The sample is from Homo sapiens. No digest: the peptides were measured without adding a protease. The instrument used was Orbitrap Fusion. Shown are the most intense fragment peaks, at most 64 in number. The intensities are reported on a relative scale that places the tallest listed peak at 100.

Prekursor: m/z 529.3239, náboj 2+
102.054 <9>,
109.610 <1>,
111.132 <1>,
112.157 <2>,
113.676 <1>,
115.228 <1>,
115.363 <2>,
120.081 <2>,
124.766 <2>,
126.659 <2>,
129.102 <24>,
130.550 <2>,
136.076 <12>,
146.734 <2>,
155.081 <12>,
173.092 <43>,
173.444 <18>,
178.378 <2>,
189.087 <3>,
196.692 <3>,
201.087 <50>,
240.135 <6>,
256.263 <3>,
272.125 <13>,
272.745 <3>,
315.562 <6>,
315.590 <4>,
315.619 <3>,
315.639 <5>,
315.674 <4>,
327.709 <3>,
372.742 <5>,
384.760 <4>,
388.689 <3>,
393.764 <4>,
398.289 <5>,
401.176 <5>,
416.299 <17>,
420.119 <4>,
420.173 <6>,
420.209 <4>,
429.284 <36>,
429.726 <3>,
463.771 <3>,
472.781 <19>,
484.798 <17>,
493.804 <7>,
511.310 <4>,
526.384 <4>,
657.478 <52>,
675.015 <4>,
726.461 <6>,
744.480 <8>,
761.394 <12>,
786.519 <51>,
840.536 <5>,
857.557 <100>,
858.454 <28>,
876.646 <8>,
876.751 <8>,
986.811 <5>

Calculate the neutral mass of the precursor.
It is 1056.633 Da, since (m/z − 1.00728) × 2 gives that value.

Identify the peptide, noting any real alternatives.
1. AEAEKIRKI (99%)

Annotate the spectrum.
| m/z | ion |
|---|---|
| 102.05 | imm(E) |
| 173.09 | a2 |
| 201.09 | b2 |
| 272.13 | b3 |
| 384.76 | y6-H2O²⁺ |
| 393.76 | y6²⁺ |
| 398.29 | y3-H2O |
| 416.30 | y3 |
| 429.28 | y7²⁺ |
| 463.77 | b8²⁺ |
| 484.80 | y8-H2O²⁺ |
| 493.80 | y8²⁺ |
| 526.38 | internal KIRK |
| 657.48 | y5 |
| 786.52 | y6 |
| 840.54 | y7-NH3 |
| 857.56 | y7 |

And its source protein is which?
Flotillin-2 (FLOT2, Q14254), residues 314 to 322.

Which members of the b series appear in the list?
b2, b3 and b8.

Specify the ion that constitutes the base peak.
The peak at m/z 857.557 is assigned to y7, which represents the last 7 residues (AEKIRKI), charge 1+.

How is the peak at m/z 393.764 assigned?
You are looking at y6²⁺ at m/z 393.764, which corresponds to the last 6 residues (EKIRKI), charge 2+.